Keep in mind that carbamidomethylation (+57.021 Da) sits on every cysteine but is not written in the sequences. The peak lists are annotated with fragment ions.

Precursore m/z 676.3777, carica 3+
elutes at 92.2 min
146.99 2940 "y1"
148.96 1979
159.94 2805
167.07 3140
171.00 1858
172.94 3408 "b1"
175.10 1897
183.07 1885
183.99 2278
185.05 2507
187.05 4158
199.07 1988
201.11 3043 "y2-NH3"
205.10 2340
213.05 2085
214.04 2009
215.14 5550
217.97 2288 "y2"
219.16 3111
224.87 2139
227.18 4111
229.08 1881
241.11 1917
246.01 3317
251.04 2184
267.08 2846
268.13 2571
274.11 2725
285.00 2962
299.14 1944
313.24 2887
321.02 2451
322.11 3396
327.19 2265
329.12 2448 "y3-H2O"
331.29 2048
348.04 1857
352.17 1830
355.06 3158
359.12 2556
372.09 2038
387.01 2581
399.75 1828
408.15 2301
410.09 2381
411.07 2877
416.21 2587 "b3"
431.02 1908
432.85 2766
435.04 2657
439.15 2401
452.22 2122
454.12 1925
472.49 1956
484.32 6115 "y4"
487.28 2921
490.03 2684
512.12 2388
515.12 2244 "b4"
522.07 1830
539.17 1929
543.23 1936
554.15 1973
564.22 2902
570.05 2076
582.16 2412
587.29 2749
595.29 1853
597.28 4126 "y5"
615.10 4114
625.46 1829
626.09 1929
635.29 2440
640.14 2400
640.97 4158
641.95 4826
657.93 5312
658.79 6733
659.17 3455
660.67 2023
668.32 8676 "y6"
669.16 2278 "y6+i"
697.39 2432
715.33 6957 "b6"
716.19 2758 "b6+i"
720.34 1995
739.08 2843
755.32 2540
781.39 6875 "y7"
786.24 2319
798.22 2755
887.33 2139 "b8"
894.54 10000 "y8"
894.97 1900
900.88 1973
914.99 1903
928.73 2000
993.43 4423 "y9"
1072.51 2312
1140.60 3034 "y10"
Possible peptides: {"[+43.0058]-EKDVSLTAFVLIALHEAK": 0.30, "something unlisted": 0.70}

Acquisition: Protease for the digest: trypsin. Tandem mass spectra were obtained by HCD. MS2 resolution: low (0.5 m/z tolerance).